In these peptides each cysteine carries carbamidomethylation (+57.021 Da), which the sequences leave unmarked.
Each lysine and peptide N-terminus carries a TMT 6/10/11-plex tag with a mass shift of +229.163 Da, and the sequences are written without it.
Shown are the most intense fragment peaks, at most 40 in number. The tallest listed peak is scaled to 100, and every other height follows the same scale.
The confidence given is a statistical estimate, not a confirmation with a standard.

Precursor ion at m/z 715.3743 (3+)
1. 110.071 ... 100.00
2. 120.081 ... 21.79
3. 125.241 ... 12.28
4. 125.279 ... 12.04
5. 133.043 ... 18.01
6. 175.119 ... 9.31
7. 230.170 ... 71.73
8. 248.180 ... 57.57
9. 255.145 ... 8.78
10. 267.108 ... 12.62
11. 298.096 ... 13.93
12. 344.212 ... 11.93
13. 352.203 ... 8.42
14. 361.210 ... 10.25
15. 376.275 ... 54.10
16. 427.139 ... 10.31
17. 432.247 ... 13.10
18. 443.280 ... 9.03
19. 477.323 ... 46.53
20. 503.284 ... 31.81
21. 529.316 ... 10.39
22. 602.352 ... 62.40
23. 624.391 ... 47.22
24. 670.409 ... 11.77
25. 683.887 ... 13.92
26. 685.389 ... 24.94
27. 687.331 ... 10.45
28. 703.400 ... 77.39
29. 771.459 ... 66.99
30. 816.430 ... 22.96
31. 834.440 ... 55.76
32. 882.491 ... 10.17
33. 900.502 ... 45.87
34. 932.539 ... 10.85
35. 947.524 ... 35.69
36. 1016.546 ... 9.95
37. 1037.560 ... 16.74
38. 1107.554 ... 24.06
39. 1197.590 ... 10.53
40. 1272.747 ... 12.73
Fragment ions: 376.275 y1 +K | 477.323 y2 +T | 624.391 y3 +F | 771.459 y4 +F | 900.502 y5 +E | 1037.560 y6 +H | 1197.590 y7 +C | 361.210 b1 +M | 432.247 b2 +A | 503.284 b3 +A | 602.352 b4 +V | 703.400 b5 +T | 834.440 b6 +M | 947.524 b7 +I | 1107.554 b8 +C | 687.331 b10++ +HE | 882.491 y5-H2O | 685.389 b5-H2O | 816.430 b6-H2O | 267.108 internal-HE | 298.096 internal-CH | 427.139 internal-CHE | 110.071 imm(H) | 120.081 imm(F) | 133.043 imm(C(cam)) | 230.170 tag ion
Assignment: MAAVTMICHEFFTK, probability 0.99
Mods: only the fixed ones
Molecular formula: C91[13C]8H156N20[15N]2O24S3
Precursor error: -1.1 ppm
Intensity explained: 82%
Bond coverage: 13 of 13
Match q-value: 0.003
Protein match: Protein S100 (LOC115535334, A0A8C4ZUG6)
Residues: 76-89
Organism: Gadus morhua
Residues whose order the peaks leave open: none

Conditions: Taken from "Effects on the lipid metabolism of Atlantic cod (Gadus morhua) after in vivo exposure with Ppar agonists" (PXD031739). The analysed material came from Gadus morhua. Conditions of this sample: material: liver. The peptides result from digestion with trypsin. How were the spectra acquired? On Q Exactive, using HCD.